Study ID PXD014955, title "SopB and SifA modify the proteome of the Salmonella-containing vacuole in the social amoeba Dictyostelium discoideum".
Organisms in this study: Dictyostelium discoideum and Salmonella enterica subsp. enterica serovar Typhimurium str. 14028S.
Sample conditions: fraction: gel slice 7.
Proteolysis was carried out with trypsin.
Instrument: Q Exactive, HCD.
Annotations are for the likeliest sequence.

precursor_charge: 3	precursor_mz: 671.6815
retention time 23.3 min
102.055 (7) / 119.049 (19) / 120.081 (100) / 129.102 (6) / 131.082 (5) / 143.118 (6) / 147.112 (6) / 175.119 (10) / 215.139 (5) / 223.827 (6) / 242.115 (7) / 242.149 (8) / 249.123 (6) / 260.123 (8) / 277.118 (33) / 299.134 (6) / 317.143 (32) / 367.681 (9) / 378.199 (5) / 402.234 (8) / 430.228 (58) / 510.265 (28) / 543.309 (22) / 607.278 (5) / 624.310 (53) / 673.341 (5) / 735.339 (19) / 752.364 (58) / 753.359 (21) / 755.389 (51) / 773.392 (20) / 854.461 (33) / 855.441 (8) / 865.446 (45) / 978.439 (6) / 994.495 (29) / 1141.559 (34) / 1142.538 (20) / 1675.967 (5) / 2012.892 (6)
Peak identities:
- immonium F, 120.081
- b4, 430.228
- y6, 752.364
- y5, 624.310
- b7-H2O, 755.389
- y7, 865.446
- y9, 1141.559
- b8-H2O, 854.461
- internal-FE, 277.118
- b3, 317.143
- y8, 994.495
- y4, 510.265
- b5, 543.309
- b7, 773.392
- y6-NH3, 735.339
- y1, 175.119
- y6-H2O++, 367.681
- internal-IQ, 242.149
- a4, 402.234
- b2, 260.123
- b2-H2O, 242.115
- immonium E, 102.055
- internal-TF, 249.123
- b3-H2O, 299.134
- a1, 131.082
- y5-NH3, 607.278
What it could be:
1. [Carbamidomethyl]-TTGIIETVFEIQNSTFR [70%]